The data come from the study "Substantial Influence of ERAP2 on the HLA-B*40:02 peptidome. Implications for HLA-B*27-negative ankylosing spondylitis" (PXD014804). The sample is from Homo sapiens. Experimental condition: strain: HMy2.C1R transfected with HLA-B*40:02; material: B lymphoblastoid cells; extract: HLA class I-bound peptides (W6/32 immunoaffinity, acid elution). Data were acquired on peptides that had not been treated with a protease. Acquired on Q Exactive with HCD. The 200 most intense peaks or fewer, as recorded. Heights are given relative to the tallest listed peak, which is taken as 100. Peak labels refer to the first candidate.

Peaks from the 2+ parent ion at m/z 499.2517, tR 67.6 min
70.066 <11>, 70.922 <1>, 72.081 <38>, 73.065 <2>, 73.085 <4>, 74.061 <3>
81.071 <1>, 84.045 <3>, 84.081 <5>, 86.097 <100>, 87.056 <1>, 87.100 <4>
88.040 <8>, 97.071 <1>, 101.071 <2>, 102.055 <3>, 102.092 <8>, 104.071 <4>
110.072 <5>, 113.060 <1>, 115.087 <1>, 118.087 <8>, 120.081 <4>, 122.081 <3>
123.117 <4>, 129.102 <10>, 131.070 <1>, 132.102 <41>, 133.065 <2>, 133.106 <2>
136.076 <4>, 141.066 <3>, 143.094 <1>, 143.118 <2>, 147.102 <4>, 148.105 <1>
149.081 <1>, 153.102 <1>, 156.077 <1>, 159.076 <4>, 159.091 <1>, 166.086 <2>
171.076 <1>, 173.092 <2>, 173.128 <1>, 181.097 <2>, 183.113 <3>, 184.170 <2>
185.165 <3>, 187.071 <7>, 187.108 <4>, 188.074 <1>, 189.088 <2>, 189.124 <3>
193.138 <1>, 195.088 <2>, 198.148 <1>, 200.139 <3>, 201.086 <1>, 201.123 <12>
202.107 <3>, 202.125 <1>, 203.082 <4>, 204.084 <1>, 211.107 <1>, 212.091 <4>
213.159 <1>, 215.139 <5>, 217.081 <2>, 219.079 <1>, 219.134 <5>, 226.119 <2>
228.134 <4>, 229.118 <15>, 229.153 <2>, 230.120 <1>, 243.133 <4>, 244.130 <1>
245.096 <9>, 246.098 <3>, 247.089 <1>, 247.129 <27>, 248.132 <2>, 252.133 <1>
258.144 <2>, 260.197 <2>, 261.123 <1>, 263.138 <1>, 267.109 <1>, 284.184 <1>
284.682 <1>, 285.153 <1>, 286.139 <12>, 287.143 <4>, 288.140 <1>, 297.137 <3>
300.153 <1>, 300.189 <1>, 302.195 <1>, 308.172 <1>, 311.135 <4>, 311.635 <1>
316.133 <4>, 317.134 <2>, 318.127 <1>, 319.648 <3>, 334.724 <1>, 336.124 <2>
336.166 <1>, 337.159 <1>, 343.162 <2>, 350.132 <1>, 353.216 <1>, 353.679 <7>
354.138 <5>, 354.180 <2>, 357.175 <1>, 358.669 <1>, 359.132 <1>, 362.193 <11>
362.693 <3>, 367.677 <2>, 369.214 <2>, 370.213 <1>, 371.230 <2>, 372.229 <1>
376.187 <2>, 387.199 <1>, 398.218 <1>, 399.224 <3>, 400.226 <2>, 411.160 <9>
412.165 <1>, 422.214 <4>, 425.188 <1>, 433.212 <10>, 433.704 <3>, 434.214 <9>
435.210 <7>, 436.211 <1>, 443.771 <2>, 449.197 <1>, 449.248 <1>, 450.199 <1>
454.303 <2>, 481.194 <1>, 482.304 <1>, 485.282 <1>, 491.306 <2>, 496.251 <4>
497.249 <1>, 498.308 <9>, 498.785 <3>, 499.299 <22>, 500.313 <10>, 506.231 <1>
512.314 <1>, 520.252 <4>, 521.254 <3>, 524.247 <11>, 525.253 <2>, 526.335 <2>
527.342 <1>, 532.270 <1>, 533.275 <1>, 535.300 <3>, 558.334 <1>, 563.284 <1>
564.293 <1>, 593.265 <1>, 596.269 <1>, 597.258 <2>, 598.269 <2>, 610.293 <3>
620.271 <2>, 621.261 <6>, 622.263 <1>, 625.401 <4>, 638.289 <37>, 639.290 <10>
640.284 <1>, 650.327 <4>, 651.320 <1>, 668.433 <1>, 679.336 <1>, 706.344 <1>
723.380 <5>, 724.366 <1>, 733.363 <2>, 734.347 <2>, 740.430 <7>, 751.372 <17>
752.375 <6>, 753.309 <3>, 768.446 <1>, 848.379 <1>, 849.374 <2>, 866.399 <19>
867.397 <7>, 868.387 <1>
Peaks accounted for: 132.102 y1 +L, 247.129 y2 +D, 217.081 b2 +SE, 354.138 b3 +H, 411.160 b4 +G, 524.247 b5 +I, 638.289 b6 +N, 319.648 b6^2, 751.372 b7 +I, 376.187 b7^2, 866.399 b8 +D, 433.704 b8^2, 229.118 y2-18, 506.231 b5-18, 620.271 b6-18, 621.261 b6-17, 311.135 b6-17^2, 733.363 b7-18, 734.347 b7-17, 367.677 b7-17^2, 848.379 b8-18, 849.374 b8-17, 425.188 b8-17^2, 189.088 a2, 496.251 a5, 610.293 a6, 723.380 a7, 195.088 int HG, 200.139 int IN-28, 228.134 int IN, 267.109 int EH, 285.153 int GIN, 308.172 int HGI, 343.162 int NID, 422.214 int HGIN, 84.045 immonium E-18, 86.097 immonium L/I, 87.056 immonium N, 88.040 immonium D, 102.055 immonium E, 110.072 immonium H, 87.100 immonium L/I isotope, 133.106 y1 isotope, 230.120 y2-18 isotope, 248.132 y2 isotope, 311.635 b6-17^2 isotope, 412.165 b4 isotope, 525.253 b5 isotope, 622.263 b6-17 isotope, 639.290 b6 isotope, 752.375 b7 isotope, 867.397 b8 isotope
Call: SEHGINIDL
Probability correct: 0.99
Other contenders: none found
Molecular formula: C42H68N12O16
Theoretical neutral mass: 996.4876 Da
Matched intensity: 47%
Backbone bonds with an ion: 7 of 8
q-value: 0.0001
Observed mass: 996.489 Da
Order taken from the database: S1-E2